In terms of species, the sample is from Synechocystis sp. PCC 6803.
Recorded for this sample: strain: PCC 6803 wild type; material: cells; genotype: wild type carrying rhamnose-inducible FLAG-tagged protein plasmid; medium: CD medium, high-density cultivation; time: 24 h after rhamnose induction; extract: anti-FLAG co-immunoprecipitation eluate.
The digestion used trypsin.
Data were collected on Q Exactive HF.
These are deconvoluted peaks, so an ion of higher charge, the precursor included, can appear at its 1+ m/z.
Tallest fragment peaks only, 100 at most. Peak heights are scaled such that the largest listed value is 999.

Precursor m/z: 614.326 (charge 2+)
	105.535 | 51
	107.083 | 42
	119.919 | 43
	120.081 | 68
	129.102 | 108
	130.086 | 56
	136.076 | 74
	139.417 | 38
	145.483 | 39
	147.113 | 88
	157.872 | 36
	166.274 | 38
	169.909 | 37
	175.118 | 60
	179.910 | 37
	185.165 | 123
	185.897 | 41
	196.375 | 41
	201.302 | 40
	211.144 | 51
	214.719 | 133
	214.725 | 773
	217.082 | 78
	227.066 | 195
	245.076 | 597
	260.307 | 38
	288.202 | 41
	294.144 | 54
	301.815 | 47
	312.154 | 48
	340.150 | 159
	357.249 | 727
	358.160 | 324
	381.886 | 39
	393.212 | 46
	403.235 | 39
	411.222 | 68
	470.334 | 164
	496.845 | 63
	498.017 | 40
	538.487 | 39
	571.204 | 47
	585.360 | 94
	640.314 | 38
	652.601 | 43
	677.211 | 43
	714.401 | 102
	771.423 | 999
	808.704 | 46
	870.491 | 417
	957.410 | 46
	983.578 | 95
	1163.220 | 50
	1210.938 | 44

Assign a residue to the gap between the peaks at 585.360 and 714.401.
Here the gap is 129.041, a match for glutamate (E) with its residue mass of 129.043.

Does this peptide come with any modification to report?
None.

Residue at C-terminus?
It is lysine (K).

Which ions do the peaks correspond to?
mz,ion
147.113,y1+
357.249,y3+
470.334,y4+
585.360,y5+
714.401,y6+
771.423,y7+
870.491,y8+
983.578,y9+
245.076,b2+
358.160,b3+
129.102,y1-H2O+
130.086,y1-NH3+
227.066,b2-H2O+
340.150,b3-H2O+
217.082,a2+
211.144,internal LP

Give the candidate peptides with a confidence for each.
- EDLVGEDLPLK: 99%

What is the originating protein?
Small ribosomal subunit protein bS1A (rps1A, P73530), residues 156 to 166.

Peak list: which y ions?
y1, y3, y4, y5, y6, y7, y8 and y9.